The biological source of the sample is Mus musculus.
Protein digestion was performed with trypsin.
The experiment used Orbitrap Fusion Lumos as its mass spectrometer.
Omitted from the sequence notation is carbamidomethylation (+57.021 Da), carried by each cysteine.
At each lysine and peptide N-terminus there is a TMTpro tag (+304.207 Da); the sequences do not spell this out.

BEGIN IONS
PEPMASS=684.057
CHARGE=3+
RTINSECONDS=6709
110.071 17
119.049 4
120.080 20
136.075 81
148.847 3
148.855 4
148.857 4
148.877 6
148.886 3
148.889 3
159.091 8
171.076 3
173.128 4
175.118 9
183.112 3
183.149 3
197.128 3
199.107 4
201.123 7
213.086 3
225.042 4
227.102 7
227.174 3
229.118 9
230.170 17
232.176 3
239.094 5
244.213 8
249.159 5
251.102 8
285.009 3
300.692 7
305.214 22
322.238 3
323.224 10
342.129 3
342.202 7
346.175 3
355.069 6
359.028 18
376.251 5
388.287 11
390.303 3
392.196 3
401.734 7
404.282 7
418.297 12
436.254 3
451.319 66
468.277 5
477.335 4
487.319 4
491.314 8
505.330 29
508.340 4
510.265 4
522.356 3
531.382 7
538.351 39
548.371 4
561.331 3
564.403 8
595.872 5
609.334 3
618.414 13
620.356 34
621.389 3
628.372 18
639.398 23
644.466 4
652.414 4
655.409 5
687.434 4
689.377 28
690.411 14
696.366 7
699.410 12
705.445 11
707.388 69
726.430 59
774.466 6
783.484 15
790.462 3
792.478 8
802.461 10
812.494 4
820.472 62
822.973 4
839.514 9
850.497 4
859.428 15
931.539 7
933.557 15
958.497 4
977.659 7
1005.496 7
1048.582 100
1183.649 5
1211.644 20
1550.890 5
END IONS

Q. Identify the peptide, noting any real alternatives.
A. SIN[+0.9840]SILDYISTSK
Certainty: confident, 99%

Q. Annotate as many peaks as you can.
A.
- 136.08: imm. Y
- 173.13: SI-CO internal
- 183.11: SI-H2O internal
- 201.12: SI internal
- 227.17: IL internal
- 229.12: IN[+0.9840] internal
- 305.21: cleaved tag
- 342.20: ILD internal
- 451.32: y1
- 477.34: a2
- 487.32: b2-H2O
- 505.33: b2
- 538.35: y2
- 620.36: b3
- 621.39: y3-H2O
- 639.40: y3
- 689.38: b4-H2O
- 707.39: b4
- 726.43: y4
- 792.48: a5
- 802.46: b5-H2O
- 820.47: b5
- 839.51: y5
- 933.56: b6
- 1048.58: b7
- 1183.65: a8
- 1211.64: b8

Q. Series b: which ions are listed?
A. b2, b3, b4, b5, b6, b7 and b8.

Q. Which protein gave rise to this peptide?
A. COP9 signalosome complex subunit 2 (Cops2, P61202), residues 111 to 123.

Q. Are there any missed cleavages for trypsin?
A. No missed sites.